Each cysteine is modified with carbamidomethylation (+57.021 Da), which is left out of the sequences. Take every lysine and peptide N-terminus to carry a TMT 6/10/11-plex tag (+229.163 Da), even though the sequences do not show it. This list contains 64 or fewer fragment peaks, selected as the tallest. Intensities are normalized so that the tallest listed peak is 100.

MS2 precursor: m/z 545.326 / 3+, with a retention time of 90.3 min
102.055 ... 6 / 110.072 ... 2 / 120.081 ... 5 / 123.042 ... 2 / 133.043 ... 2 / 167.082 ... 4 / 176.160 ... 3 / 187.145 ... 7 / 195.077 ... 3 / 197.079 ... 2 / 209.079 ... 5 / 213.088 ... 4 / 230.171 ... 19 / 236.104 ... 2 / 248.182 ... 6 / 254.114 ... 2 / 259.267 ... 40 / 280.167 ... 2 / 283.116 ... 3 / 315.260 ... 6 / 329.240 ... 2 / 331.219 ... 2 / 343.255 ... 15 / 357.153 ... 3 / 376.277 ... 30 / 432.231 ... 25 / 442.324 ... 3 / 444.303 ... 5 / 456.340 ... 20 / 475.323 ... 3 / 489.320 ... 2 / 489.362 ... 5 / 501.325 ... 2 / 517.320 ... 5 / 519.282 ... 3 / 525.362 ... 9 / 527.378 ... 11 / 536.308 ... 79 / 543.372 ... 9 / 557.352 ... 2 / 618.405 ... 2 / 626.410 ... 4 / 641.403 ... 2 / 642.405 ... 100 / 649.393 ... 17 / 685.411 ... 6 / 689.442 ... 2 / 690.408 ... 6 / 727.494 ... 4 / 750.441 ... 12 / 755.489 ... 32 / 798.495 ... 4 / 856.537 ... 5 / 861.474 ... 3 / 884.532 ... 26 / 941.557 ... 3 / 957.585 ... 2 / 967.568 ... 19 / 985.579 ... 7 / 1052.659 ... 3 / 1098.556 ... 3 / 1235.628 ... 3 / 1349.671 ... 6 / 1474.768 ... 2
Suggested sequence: ILADLETLCK
Confidence: confident, 99%
Mods: only the fixed ones
Formula: C67[13C]8H130N14[15N]2O21S
Share of listed intensity explained: 66%
Backbone bonds with an ion: 9 of 9
Protein's organism: Bacillus subtilis
Precursor neutral mass: 1632.956 Da
Identified fragments:
E immonium 102.055
C(cam) immonium 133.043
whole tag 230.171
a1 315.260
b1 343.255
y1 376.277
b2 456.340
y2-NH3 519.282
b3 527.378
y2 536.308
b4 642.405
y3 649.393
a5 727.494
y4 750.441
b5 755.489
a6 856.537
y5-H2O 861.474
b6 884.532
a7 957.585
b7-H2O 967.568
b7 985.579

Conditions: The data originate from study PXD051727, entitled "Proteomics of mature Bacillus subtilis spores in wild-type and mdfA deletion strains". The sample under study is from Bacillus subtilis PY79. Recorded for this sample: strain: PY79; material: mature spores; extract: high pH reversed-phase peptide fraction; fraction: 5. Digestion enzyme: trypsin. The instrument in this experiment was Orbitrap Fusion.